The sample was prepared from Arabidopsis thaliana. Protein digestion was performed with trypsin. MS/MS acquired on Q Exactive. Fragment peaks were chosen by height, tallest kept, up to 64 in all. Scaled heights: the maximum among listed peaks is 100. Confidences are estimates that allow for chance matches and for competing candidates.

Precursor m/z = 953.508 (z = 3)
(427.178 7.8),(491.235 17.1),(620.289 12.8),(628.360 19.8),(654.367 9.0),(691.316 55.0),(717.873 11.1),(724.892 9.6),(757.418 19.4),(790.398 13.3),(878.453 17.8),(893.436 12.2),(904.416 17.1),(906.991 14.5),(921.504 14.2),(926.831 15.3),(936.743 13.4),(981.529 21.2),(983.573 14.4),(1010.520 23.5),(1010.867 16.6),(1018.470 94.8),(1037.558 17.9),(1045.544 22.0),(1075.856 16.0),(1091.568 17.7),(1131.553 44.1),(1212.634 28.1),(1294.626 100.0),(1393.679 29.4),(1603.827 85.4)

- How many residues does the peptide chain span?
  Residue count: 27.

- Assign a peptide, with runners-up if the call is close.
  1. IAKDVTELIGNTPLVYLNNVAEGCVGR (99%)

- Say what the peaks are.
  491.235 is y5; 620.289 is y6; 628.360 is b6; 691.316 is y7; 724.892 is b14-NH3^2; 757.418 is b7; 790.398 is y8; 904.416 is y9; 983.573 is b9; 1018.470 is y10; 1131.553 is y11; 1294.626 is y12; 1393.679 is y13; 1603.827 is y15

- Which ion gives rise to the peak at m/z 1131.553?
  At m/z 1131.553 the ion is y11, which denotes the last 11 residues (LNNVAEGCVGR), charge 1+.